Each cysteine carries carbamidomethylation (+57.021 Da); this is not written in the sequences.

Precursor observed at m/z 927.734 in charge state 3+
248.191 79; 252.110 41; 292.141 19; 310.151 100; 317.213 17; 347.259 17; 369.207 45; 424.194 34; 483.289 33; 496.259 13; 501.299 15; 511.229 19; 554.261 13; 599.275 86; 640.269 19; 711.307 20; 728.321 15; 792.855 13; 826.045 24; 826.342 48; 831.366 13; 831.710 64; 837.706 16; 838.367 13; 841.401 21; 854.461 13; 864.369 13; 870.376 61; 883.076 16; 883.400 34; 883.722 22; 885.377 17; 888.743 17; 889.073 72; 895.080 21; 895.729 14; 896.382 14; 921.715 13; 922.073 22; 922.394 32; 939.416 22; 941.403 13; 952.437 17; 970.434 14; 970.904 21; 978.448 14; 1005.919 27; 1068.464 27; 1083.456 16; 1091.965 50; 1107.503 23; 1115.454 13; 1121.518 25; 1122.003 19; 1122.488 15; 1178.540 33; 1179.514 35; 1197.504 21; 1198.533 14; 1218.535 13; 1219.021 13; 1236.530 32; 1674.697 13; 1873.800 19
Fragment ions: 248.19 y_2 +PK(+4) | 599.28 y_5 +PSS(ph) | 728.32 y_6 +E | 841.40 y_7 +L | 970.43 y_8 +E | 1107.50 y_9 +H | 554.26 y_9(2+) | 1236.53 y_10 +E | 792.86 y_13(2+) +SFN | 978.45 y_16(2+) +LEE | 1179.51 y_20(2+) | 870.38 y_22(3+) +HN | 310.15 b_3 +TAH | 424.19 b_4 +N | 511.23 b_5 +S | 640.27 b_6 +E | 711.31 b_7 +A | 826.34 b_8 +D | 939.42 b_9 +L | 1068.46 b_10 +E | 1197.50 b_11 +E | 1674.70 b_15 | 970.90 b_17(2+) +HE | 1091.97 b_19(2+) +LE | 317.21 y_3-98 | 501.30 y_5-98 | 952.44 y_8-18 | 1218.54 y_10-18 | 292.14 b_3-18 | 922.39 b_9-17 | 1083.46 b_19-17(2+) | 895.08 precursor-98(3+) | 921.72 precursor-18(3+) | 922.07 precursor-17(3+) | 252.11 internal HN
Plausible peptides:
1) TAHNSEADLEESFNEHELEPSS(ph)PK(+4) [very strong]
PTMs: phosphorylation on S22 and a SILAC label on K24
Elemental formula: C113H166[2H]4N31O49P
Monoisotopic mass: 2780.1752 Da
Bond coverage: 17 of 23
From protein: PHD finger protein 6 (PHF6, Q8IWS0)
Residues: 134-157
Protein's organism: Homo sapiens
Residues whose order the peaks leave open: T1-A2, S12-N14, P20-S22, P23-K24

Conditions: Taxon: Homo sapiens. Recorded for this sample: strain: Jurkat (CD22BBz CAR clone) co-incubated with NALM6; material: cells; time: 15 min co-incubation; extract: phosphopeptides (TiO2 and Fe-NTA enrichment); fraction: high pH fraction 6. Peptides were generated by digestion with trypsin. Fragment spectra were generated by HCD and measured on Q Exactive HF-X.